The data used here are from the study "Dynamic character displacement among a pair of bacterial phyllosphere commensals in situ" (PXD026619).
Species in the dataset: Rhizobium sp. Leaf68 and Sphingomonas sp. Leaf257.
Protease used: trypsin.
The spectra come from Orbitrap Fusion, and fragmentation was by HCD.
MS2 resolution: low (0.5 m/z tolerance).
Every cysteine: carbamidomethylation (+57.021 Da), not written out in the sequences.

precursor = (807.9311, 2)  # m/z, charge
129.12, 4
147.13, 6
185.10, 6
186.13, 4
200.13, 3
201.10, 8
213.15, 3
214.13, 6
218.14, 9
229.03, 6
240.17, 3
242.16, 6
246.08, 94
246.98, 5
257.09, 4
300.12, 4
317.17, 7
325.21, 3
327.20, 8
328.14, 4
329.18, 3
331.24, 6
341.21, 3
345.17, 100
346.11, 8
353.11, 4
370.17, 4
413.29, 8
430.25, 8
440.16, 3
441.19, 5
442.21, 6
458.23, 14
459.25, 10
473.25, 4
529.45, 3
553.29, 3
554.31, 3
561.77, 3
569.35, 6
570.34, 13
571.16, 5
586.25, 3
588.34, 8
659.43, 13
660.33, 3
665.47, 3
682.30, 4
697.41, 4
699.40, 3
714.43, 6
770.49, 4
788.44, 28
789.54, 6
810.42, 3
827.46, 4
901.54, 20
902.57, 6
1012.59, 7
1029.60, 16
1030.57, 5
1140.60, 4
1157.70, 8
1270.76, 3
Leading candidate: MNVIQQIEAEQIAK (prob. 0.99)
PTMs: none
Theoretical neutral mass: 1613.8447 Da
Precursor error: +1.8 ppm
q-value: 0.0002
Ion assignments:
y1-H2O+: 129.12
y1+: 147.13
y2-H2O+: 200.13
y2-NH3+: 201.10
y2+ or a2+: 218.14
b2-NH3+: 229.03
b2+: 246.08
a3+: 317.17
b3-H2O+: 327.20
y3+: 331.24
b3+: 345.17
a4+: 430.25
b4-H2O+: 440.16
b4-NH3+: 441.19
b4+: 458.23
b5-NH3+: 569.35
y5-H2O+ or y10-H2O++: 570.34
b5+: 586.25
y5+: 588.34
y6+: 659.43
y6+ 13C: 660.33
b6-NH3+: 697.41
b6+: 714.43
y7-H2O+: 770.49
y7+: 788.44
y7+ 13C: 789.54
b7-NH3+: 810.42
b7+: 827.46
y8+: 901.54
y8+ 13C: 902.57
y9-NH3+: 1012.59
y9+: 1029.60
y9+ 13C: 1030.57
y10-NH3+: 1140.60
y10+: 1157.70
y11+: 1270.76